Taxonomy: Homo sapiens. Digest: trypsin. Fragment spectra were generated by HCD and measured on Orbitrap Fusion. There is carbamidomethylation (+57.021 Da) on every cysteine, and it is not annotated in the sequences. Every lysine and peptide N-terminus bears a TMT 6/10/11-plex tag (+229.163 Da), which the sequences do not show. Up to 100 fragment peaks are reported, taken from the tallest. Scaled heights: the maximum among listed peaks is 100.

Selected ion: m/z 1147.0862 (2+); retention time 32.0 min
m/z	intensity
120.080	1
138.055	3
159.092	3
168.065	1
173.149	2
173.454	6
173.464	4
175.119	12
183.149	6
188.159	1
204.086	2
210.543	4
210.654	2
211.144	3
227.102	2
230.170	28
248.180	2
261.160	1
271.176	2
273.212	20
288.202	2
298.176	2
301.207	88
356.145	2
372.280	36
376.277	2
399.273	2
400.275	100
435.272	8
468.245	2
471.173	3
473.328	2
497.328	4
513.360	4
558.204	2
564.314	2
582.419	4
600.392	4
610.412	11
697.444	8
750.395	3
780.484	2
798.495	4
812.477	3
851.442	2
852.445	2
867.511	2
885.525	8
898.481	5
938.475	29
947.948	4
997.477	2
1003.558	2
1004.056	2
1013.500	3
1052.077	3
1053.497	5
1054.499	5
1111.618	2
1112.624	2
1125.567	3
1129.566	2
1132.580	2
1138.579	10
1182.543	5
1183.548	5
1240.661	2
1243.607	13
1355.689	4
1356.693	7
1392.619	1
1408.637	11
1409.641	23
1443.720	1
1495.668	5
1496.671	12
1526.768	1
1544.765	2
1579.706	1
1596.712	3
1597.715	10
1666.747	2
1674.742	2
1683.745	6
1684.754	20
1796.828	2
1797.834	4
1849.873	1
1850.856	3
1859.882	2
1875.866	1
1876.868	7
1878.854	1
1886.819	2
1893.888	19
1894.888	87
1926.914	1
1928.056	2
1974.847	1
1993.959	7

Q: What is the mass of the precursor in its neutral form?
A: The calculation (m/z − 1.00728) × 2 returns 2292.158 Da.

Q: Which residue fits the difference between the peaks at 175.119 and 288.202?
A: The two peaks differ by 113.083; this matches leucine or isoleucine (L/I), residue mass 113.084.

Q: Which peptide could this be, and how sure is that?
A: AVPISTSPEEDSTWEFLR
Estimated confidence: 99%

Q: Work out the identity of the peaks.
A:
120.080,immonium F
159.092,immonium W
175.119,y_1+
183.149,internal PI-CO
211.144,internal PI
227.102,internal PE
230.170,intact tag
261.160,internal FL
271.176,y_2-NH3+
273.212,a_1+
288.202,y_2+
298.176,internal PIS
301.207,b_1+
356.145,internal PEE
372.280,a_2+
400.275,b_2+
435.272,y_3+
471.173,internal PEED
497.328,b_3+
558.204,internal PEEDS
564.314,y_4+
582.419,a_4+
610.412,b_4+
697.444,b_5+
750.395,y_5+
780.484,b_6-H2O+
798.495,b_6+
851.442,y_6+
867.511,b_7-H2O+
885.525,b_7+
938.475,y_7+
1053.497,y_8+
1054.499,y_8+ M+1
1111.618,b_9+
1112.624,b_9+ M+1
1182.543,y_9+
1183.548,y_9+ M+1
1240.661,b_10+
1355.689,b_11+
1408.637,y_11+
1495.668,y_12+
1596.712,y_13+
1683.745,y_14+
1796.828,y_15+
1875.866,y_16-H2O+
1876.868,y_16-NH3+
1893.888,y_16+

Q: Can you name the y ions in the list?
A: y1, y2, y3, y4, y5, y6, y7, y8, y9, y11, y12, y13, y14, y15 and y16.

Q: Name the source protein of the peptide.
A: Spermine synthase (SMS, P52788), residues 279 to 296.

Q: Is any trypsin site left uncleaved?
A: No site was missed.

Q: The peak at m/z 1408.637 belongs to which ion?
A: The ion y_11+ accounts for m/z 1408.637: the last 11 residues (PEEDSTWEFLR), charge 1+.